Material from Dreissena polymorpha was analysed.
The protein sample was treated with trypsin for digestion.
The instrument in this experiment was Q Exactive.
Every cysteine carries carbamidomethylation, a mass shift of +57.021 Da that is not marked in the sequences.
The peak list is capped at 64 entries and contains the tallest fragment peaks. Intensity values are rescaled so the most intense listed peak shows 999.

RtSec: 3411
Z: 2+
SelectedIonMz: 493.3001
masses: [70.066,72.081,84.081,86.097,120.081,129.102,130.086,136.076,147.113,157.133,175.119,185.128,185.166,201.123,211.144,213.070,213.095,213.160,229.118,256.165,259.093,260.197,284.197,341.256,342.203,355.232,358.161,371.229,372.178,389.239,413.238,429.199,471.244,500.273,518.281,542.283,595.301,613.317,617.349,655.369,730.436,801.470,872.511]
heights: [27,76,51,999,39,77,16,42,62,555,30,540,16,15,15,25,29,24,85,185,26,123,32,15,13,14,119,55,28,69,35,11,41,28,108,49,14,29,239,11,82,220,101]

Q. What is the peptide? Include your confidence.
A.
- LAAIVEELK, 0.99

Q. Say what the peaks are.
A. 72.081 = imm(V); 84.081 = imm(K-NH3); 86.097 = imm(L/I); 129.102 = y1-H2O; 130.086 = y1-NH3; 147.113 = y1; 157.133 = a2; 185.128 = b2; 185.166 = internal-IV-CO; 201.123 = internal-VE-CO; 213.160 = internal-IV; 229.118 = internal-VE; 256.165 = b3; 259.093 = internal-EE; 260.197 = y2; 284.197 = internal-AIV; 342.203 = internal-IVE; 355.232 = internal-AAIV; 358.161 = internal-VEE; 371.229 = y3-H2O; 372.178 = internal-EEL; 389.239 = y3; 413.238 = internal-AIVE; 471.244 = internal-IVEE; 500.273 = y4-H2O; 518.281 = y4; 617.349 = y5; 730.436 = y6; 801.470 = y7; 872.511 = y8

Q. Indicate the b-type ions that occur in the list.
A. b2 and b3.

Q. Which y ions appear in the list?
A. y1, y2, y3, y4, y5, y6, y7 and y8.